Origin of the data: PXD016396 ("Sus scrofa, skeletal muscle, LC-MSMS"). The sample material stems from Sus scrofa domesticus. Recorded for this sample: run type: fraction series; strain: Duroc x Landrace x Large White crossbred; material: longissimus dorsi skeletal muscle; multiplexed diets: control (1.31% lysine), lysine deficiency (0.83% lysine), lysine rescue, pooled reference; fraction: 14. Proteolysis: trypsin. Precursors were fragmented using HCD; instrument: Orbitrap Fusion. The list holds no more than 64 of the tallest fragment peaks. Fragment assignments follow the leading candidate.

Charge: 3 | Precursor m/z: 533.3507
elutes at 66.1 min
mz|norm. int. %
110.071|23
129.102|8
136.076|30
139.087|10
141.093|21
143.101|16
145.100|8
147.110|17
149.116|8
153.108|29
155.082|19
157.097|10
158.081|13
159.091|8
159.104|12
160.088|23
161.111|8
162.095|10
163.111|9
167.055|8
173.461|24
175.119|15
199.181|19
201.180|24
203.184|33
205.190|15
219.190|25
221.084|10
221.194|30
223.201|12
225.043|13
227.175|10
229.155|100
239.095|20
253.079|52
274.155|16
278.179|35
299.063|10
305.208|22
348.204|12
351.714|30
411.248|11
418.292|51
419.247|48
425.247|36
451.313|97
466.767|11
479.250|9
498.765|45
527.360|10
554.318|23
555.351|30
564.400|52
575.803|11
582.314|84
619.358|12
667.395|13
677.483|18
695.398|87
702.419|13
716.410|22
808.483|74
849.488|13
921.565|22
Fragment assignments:
451.313,y1 +K[+304.2054]
564.400,y2 +L
677.483,y3 +L
419.247,b1 +[+304.2054]-N
582.314,b2 +Y
695.398,b3 +L
808.483,b4 +L
921.565,b5 +L
554.318,a2
667.395,a3
136.076,imm. Y
305.208,whole tag
Peptide candidates:
- [+304.2054]-NYLLLLLK[+304.2054] (99%)
Modifications: an iTRAQ 8-plex tag on the N-terminus and an iTRAQ 8-plex tag on K8
Mass error: -7.8 ppm
Explained intensity: 35%
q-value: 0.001
Observed mass: 1597.030 Da